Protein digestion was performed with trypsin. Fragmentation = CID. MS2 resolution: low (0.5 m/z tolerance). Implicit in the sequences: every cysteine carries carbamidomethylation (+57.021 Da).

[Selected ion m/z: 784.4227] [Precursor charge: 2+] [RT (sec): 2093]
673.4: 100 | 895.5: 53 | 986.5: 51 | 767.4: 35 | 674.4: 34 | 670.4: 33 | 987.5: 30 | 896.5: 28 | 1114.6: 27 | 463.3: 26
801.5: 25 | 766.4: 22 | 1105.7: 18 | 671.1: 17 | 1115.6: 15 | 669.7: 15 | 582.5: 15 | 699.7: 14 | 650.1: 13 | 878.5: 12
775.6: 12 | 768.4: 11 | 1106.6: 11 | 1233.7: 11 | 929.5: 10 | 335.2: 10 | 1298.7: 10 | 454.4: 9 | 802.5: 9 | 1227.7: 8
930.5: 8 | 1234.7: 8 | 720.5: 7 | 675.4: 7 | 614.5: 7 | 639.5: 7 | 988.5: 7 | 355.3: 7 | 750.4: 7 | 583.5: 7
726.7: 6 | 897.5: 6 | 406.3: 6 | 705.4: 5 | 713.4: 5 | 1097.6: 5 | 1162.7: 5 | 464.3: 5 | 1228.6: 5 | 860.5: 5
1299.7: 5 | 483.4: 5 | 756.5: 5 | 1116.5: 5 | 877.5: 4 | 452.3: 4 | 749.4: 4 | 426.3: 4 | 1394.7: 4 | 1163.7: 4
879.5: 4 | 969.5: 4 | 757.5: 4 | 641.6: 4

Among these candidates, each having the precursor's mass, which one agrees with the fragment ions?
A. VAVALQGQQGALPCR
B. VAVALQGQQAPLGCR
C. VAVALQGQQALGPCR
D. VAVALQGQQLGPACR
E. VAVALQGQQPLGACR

VAVALQGQQPLGACR, choice E.

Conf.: 99%
Fragment assignments: 335.2 = y2 | 406.3 = y3 | 463.3 = y4 | 673.4 = y6 | 801.5 = y7 | 929.5 = y8 | 986.5 = y9 | 1114.6 = y10 | 1227.7 = y11 | 614.5 = y11++ | 1298.7 = y12 | 650.1 = y12++ | 699.7 = y13++ | 454.4 = b5 | 582.5 = b6 | 639.5 = b7 | 767.4 = b8 | 895.5 = b9 | 1105.7 = b11 | 1162.7 = b12 | 1233.7 = b13 | 969.5 = y9-NH3 | 1097.6 = y10-NH3 | 749.4 = b8-H2O | 750.4 = b8-NH3 | 877.5 = b9-H2O | 878.5 = b9-NH3 | 426.3 = a5 | 775.6 = parent-H2O++ | 464.3 = y4 isotope | 583.5 = b6 isotope | 674.4 = y6 isotope | 768.4 = b8 isotope | 802.5 = y7 isotope | 879.5 = b9-NH3 isotope | 896.5 = b9 isotope | 987.5 = y9 isotope | 1106.6 = b11 isotope | 1115.6 = y10 isotope | 1163.7 = b12 isotope | 1228.6 = y11 isotope | 1234.7 = b13 isotope | 1299.7 = y12 isotope